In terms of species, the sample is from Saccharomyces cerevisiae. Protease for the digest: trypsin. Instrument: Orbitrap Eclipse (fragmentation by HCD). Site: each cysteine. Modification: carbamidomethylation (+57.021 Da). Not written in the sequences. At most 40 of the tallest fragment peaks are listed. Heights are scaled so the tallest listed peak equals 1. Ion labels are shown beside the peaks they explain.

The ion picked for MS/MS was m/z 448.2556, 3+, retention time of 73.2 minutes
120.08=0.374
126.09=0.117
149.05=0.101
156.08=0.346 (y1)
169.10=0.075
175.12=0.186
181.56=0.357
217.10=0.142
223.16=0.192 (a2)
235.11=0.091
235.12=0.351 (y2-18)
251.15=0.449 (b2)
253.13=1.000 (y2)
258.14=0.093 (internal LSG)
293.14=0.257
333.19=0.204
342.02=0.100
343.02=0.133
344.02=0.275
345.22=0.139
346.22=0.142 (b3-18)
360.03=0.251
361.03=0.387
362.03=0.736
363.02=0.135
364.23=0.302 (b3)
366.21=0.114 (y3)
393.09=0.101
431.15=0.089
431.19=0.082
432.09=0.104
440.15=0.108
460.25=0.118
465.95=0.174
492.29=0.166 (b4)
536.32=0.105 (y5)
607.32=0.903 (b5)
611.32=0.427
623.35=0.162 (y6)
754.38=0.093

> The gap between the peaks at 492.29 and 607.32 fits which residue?
The residue matching the gap of 115.03 is aspartate (D), residue mass 115.03.

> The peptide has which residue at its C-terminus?
H, histidine.

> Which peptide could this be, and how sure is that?
HLIQDLSGLLPH
Conf.: 0.99

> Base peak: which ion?
Assignment for m/z 253.13: y2, i.e. the last 2 residues (PH), charge 1+.

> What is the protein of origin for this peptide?
Ribosome biogenesis protein BRX1 (BRX1, Q08235), residues 47 to 58.

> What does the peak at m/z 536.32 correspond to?
Assignment for m/z 536.32: y5, i.e. the last 5 residues (GLLPH), charge 1+.

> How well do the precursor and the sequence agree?
Compared with the calculated m/z (448.2541), the error amounts to +3.3 ppm.